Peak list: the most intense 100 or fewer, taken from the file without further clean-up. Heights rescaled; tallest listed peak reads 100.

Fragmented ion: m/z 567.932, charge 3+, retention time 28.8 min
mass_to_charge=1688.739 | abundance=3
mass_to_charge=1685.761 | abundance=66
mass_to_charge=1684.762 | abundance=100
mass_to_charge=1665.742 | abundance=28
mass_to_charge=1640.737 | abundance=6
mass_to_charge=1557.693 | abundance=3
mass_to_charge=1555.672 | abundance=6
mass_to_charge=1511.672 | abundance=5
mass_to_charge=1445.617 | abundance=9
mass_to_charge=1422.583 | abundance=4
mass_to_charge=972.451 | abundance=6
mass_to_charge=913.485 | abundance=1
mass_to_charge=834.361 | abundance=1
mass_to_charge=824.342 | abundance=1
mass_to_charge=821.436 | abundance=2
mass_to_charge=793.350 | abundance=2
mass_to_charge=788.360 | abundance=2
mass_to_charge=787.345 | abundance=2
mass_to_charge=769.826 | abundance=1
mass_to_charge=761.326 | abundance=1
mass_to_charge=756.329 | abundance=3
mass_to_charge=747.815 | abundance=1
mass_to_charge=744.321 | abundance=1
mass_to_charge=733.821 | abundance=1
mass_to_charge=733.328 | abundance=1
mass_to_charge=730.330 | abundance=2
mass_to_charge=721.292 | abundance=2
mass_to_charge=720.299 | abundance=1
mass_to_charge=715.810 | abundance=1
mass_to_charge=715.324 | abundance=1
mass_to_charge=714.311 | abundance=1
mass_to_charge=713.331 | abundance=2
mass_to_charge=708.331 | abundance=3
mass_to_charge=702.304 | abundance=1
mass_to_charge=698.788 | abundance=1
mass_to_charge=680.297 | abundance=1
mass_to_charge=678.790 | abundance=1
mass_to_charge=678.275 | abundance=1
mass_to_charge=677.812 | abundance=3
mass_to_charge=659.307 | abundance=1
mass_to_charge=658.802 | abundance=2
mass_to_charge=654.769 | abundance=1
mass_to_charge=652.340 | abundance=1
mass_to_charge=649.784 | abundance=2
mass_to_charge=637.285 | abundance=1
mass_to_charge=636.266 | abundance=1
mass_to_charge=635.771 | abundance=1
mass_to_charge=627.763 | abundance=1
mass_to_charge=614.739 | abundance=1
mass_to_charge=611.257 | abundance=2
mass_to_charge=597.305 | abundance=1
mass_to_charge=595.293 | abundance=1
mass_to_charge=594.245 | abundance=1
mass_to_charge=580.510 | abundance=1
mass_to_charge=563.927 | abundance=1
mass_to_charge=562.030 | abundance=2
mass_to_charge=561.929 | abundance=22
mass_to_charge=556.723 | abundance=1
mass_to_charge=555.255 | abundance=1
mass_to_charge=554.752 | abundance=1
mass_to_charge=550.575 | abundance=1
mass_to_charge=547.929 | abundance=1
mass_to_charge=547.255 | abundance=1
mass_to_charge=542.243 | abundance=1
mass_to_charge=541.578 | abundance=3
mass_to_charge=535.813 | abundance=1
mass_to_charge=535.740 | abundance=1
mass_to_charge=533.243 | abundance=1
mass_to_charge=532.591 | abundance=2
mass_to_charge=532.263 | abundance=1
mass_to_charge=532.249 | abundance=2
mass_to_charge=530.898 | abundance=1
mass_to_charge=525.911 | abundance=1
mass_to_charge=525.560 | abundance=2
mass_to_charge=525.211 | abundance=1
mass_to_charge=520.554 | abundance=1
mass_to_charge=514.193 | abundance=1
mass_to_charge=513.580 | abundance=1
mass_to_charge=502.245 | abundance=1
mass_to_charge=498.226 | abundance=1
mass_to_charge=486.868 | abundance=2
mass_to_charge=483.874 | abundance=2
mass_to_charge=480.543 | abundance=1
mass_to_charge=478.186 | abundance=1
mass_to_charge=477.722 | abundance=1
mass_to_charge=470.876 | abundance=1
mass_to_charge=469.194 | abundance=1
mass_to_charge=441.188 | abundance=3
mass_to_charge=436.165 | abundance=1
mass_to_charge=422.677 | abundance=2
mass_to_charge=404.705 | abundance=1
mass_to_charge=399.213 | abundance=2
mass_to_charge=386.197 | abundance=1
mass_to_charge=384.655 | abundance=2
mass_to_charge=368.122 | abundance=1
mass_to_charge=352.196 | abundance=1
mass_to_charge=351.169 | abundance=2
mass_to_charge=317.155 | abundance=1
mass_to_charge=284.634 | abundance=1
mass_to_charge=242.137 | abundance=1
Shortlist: unidentified

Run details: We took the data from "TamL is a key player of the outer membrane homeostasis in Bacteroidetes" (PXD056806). Organism: Flavobacterium johnsoniae. Recorded for this sample: medium: CYE medium. Protease for the digest: trypsin. These spectra were measured on timsTOF Pro.